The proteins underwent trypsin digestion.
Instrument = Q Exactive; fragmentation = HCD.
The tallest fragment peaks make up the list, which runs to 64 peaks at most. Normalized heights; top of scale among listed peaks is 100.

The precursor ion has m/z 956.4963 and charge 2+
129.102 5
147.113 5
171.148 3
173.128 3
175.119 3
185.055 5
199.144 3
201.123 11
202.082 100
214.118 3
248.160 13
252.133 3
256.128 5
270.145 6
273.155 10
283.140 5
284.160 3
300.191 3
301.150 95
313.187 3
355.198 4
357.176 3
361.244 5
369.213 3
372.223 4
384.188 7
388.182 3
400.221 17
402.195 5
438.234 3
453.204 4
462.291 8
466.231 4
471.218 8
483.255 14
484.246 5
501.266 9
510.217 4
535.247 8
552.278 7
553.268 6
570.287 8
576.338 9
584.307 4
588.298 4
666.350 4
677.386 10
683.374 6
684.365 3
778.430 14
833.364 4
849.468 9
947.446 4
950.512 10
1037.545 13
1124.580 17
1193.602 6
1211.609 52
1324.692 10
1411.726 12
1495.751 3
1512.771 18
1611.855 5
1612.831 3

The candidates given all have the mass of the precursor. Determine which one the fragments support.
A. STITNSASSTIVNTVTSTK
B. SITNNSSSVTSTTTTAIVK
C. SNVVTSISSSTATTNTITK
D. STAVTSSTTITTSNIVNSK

Candidate C. How many b and y ions match? 3 for A, 2 for B, 21 for C and 2 for D.

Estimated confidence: 99%
Fragment ions:
129.10 → y1-H2O
147.11 → y1
171.15 → VV-CO internal
173.13 → VT-CO internal
185.06 → b2-NH3
199.14 → VV internal
201.12 → VT internal
202.08 → b2
214.12 → NV internal
248.16 → y2
273.16 → a3
283.14 → b3-H2O
300.19 → VVT internal
301.15 → b3
313.19 → NVV internal
361.24 → y3
372.22 → a4
388.18 → ATTN internal
400.22 → b4
462.29 → y4
483.26 → b5-H2O
501.27 → b5
570.29 → b6-H2O
576.34 → y5
588.30 → b6
677.39 → y6
683.37 → b7-H2O
778.43 → y7
849.47 → y8
950.51 → y9
1037.55 → y10
1124.58 → y11
1193.60 → y12-H2O
1211.61 → y12
1324.69 → y13
1411.73 → y14
1495.75 → y15-NH3
1512.77 → y15
1611.86 → y16